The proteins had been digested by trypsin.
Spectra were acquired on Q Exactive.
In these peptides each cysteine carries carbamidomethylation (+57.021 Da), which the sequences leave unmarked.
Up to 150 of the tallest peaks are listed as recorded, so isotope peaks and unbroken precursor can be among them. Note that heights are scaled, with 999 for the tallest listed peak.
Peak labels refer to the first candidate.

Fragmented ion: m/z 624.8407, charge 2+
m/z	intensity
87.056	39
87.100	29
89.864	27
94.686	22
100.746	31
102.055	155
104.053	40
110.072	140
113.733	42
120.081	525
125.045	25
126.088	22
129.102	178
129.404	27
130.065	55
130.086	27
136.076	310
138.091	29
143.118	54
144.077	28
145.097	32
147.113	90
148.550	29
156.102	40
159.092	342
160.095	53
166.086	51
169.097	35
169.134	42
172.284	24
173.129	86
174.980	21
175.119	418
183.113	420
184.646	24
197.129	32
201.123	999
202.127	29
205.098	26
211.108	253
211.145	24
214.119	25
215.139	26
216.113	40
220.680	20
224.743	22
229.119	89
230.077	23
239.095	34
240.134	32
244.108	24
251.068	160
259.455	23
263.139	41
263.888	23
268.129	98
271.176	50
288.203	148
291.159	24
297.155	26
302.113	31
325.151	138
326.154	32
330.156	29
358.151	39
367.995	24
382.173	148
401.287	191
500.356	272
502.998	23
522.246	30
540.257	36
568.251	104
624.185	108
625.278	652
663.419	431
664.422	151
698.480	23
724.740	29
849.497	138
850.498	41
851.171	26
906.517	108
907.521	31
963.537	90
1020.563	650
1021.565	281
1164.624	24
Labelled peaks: 201.123 = a2, 1020.563 = y9, 663.419 = y5, 175.119 = y1, 159.092 = immonium W, 136.076 = immonium Y, 1021.565 = y9 isotope, 500.356 = y4, 211.108 = b2-H2O, 401.287 = y3, 102.055 = a1, 664.422 = y5 isotope, 382.173 = b5-H2O, 288.203 = y2, 849.497 = y6, 325.151 = b4-H2O, 906.517 = y7, 568.251 = b6-H2O, 268.129 = b3-H2O, 963.537 = y8, 229.119 = b2, 160.095 = immonium W isotope, 271.176 = y2-NH3, 850.498 = y6 isotope, 263.139 = YV internal, 216.113 = GW-CO internal, 358.151 = GGGW internal, 326.154 = b4-H2O isotope, 907.521 = y7 isotope, 202.127 = a2 isotope, 214.119 = VGG internal, 244.108 = GW internal
Top candidate: EVGGGWYVLLR - very strong
Mods: none
Explained intensity: 61%
Cleavages seen: 9 of 10
Order not fixed by the main ion series: E1-V2